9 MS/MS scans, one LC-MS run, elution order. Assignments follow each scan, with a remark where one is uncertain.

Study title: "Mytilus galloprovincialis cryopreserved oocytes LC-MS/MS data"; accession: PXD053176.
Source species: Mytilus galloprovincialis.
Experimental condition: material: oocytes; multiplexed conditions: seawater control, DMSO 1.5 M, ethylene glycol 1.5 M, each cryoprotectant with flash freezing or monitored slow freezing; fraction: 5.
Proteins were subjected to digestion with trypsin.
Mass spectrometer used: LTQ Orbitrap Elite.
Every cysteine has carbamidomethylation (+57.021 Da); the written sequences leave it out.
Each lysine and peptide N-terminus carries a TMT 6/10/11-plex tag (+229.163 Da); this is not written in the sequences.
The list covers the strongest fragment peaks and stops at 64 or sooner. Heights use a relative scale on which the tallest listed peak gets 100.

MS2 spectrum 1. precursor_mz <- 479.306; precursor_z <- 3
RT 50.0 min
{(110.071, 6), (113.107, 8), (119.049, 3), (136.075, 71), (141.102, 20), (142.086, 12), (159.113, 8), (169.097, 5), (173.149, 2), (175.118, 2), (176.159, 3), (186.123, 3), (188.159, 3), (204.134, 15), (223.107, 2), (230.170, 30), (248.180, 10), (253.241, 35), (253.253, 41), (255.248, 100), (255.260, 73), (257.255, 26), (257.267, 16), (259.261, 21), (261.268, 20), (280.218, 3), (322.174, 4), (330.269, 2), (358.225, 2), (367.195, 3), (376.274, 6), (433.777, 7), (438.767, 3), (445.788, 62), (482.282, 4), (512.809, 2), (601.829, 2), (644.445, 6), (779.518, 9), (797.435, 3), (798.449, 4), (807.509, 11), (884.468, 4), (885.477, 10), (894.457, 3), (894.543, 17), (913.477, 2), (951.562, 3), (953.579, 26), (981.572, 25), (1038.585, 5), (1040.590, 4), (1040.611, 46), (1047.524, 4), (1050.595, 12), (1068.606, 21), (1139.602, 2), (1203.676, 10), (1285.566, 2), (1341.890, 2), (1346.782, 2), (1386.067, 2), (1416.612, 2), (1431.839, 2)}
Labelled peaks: none made
Candidates, best first: no confident match

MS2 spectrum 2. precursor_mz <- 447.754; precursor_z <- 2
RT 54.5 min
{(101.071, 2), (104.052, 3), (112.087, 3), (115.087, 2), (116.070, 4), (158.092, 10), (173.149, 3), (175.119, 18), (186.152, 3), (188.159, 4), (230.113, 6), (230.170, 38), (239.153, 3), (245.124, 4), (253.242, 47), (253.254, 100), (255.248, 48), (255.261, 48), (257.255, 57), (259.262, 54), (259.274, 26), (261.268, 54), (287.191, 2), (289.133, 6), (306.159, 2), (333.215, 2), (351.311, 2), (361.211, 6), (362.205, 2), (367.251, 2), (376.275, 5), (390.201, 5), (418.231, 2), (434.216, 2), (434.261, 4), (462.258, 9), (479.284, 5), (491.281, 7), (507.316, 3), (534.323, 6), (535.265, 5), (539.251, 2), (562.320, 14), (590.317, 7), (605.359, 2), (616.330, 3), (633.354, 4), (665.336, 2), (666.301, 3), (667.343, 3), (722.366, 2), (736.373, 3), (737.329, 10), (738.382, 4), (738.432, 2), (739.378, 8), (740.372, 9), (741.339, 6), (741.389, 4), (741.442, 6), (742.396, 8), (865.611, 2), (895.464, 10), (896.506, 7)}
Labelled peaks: y1 at 175.12 | b1 at 287.19 | b2 at 434.26 | b3 at 491.28 | b4 at 562.32 | b5 at 633.35 | y1-NH3 at 158.09 | y2-NH3 at 245.12 | a4 at 534.32 | a5 at 605.36 | imm. R-NH3 at 112.09 | cleaved tag at 230.17
Candidates, best first: {"GFGAASR": 0.80}

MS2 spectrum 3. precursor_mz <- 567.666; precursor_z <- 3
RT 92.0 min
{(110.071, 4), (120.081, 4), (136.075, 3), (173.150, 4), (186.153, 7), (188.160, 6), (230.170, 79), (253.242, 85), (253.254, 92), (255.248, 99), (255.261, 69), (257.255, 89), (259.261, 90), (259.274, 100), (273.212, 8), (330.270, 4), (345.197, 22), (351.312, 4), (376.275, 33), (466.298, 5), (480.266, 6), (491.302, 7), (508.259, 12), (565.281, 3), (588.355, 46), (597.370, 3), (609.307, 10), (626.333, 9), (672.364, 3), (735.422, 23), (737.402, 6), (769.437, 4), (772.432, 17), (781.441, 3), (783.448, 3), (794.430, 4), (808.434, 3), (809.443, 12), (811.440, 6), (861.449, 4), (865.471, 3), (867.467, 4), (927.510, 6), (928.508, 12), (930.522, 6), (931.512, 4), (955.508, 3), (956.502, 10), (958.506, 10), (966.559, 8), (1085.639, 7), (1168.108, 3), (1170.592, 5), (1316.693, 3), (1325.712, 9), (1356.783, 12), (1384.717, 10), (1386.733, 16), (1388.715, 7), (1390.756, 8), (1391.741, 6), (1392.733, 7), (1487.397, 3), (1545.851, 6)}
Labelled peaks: y1 at 376.28 | y2 at 491.30 | y3 at 588.36 | y4 at 735.42 | y6++ at 597.37 | y7 at 1356.78 | b1 at 345.20 | b2 at 508.26 | b3 at 609.31 | b4 at 966.56 | b7 at 1325.71 | a2 at 480.27 | imm. F at 120.08 | imm. Y at 136.08 | cleaved tag at 230.17
Candidates, best first: {"DYTKFPDK": 0.98}
Share of listed intensity explained: 24%

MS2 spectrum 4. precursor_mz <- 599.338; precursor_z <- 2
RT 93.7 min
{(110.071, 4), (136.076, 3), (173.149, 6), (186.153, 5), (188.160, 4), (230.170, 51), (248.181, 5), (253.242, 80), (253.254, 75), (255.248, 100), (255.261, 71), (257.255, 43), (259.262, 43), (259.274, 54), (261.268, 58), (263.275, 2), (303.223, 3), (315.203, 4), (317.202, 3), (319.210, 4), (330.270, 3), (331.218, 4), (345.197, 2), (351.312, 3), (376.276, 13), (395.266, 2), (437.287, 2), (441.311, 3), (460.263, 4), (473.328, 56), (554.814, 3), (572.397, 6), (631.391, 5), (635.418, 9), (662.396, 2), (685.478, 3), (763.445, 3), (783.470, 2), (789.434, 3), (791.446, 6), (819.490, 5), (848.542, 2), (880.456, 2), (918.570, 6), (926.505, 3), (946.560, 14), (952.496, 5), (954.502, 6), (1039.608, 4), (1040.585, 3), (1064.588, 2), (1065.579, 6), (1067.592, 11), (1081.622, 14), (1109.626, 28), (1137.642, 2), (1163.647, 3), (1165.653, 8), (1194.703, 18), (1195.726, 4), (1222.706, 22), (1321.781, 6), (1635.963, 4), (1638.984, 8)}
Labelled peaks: none made
Candidates, best first: no reliable match
Some peaks fit a peptide that may have been co-isolated: TEKEYLVPK/3 at m/z 598.70, with y1 at 376.28 | b2 at 460.26 | y2 at 473.33 | y3 at 572.40 | y4 at 685.48 | y5 at 848.54 | b4 at 946.56 | b5 at 1109.63 | b6 at 1222.71 | b7 at 1321.78

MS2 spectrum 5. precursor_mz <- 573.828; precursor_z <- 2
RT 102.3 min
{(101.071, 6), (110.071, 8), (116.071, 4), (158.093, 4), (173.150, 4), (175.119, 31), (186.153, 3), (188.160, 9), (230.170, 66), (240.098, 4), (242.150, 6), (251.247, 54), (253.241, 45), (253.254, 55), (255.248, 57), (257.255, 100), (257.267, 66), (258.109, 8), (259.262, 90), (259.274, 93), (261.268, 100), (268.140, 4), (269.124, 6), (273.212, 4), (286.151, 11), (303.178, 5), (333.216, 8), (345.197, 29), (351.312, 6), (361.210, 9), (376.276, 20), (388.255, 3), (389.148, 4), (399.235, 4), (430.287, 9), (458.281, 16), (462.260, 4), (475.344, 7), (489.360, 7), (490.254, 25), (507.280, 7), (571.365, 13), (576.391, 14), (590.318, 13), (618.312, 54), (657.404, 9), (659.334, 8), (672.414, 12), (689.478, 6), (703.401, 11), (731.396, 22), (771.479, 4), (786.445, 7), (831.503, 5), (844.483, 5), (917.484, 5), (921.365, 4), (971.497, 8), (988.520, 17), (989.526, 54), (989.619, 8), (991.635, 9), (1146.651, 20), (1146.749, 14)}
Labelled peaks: y1 at 175.12 | y2 at 303.18 | y5 at 657.40 | y6 at 786.45 | b1 at 361.21 | b2 at 490.25 | b3 at 618.31 | b4 at 731.40 | b5 at 844.48 | y1-NH3 at 158.09 | y2-NH3 at 286.15 | y3-NH3 at 399.24 | a1 at 333.22 | a2 at 462.26 | a3 at 590.32 | a4 at 703.40 | precursor at 1146.65 | imm. Q at 101.07 | cleaved tag at 230.17
Candidates, best first: {"MEQLLQR": 0.85}
Share of listed intensity explained: 24%

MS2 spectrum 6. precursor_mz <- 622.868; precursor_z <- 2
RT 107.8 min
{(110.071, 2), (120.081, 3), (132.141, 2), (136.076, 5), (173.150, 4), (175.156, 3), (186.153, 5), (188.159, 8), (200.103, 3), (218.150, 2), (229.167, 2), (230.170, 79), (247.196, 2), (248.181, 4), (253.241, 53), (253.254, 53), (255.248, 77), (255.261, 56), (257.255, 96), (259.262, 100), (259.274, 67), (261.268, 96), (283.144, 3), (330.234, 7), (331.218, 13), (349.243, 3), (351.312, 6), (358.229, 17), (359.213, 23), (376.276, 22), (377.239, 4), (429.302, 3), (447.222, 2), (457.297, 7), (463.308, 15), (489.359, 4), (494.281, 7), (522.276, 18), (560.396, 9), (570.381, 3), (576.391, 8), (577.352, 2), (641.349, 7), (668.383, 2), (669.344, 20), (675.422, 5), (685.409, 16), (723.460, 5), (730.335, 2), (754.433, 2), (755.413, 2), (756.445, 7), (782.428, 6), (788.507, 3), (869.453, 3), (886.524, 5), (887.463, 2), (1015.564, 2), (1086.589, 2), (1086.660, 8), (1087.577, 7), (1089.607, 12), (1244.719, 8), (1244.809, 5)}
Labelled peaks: none made
Candidates, best first: unassigned

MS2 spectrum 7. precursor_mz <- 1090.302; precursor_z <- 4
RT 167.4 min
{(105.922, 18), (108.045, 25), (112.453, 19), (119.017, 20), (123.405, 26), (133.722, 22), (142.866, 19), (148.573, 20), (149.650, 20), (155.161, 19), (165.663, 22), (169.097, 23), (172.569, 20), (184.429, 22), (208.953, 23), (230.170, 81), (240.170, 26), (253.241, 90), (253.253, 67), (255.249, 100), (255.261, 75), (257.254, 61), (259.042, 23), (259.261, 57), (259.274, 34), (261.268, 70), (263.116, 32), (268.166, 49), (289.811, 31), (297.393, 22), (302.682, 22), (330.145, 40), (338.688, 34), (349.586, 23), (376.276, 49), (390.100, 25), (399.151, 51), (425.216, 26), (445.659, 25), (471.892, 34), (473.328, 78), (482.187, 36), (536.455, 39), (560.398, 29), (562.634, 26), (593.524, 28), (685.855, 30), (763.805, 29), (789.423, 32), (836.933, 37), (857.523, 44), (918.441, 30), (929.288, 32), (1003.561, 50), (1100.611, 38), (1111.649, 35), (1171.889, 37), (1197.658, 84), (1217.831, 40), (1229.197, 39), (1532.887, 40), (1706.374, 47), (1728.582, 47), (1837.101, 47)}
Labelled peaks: y1 at 376.28 | y3 at 560.40 | y8 at 1003.56 | y9 at 1100.61 | y10 at 1197.66 | b5 at 1111.65 | b10++ at 836.93 | cleaved tag at 230.17
Candidates, best first: {"FKFETPYGDELPANGFDPGEDTFQPPPSDGSALK": 0.60}

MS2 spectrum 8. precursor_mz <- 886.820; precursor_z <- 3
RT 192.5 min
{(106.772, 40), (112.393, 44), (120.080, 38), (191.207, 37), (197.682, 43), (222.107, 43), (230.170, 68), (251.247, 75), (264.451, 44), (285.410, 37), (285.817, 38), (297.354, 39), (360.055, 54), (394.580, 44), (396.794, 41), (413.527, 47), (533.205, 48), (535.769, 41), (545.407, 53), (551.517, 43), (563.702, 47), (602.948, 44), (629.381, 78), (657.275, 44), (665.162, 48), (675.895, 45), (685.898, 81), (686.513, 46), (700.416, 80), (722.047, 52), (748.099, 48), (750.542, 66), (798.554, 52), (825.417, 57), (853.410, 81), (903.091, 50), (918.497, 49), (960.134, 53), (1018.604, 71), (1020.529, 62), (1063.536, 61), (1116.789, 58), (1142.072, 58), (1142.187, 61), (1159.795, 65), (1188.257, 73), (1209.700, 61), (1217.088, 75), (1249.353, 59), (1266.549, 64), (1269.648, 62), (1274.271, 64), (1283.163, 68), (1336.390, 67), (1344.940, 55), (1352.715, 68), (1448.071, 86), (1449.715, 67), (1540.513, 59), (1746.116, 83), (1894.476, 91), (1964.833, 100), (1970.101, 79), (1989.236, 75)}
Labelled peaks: none made
Candidates, best first: not identified

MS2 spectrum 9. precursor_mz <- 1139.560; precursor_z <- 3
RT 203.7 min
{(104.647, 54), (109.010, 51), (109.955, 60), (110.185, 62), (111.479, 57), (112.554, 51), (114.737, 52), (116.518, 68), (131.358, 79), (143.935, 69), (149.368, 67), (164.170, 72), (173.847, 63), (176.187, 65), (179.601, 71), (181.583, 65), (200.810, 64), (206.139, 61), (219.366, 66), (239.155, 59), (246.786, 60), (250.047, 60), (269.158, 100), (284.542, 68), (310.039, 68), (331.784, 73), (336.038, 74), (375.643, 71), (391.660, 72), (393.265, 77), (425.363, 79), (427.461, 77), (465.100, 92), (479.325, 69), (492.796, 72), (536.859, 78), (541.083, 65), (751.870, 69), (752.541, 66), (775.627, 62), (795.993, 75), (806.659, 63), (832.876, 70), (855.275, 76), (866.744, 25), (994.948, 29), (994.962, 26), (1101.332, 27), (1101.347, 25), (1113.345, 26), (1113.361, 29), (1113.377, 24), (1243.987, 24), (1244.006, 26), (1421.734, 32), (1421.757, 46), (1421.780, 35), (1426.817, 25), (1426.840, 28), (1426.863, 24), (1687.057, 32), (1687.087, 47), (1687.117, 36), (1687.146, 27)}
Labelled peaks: none made
Candidates, best first: no peptide assigned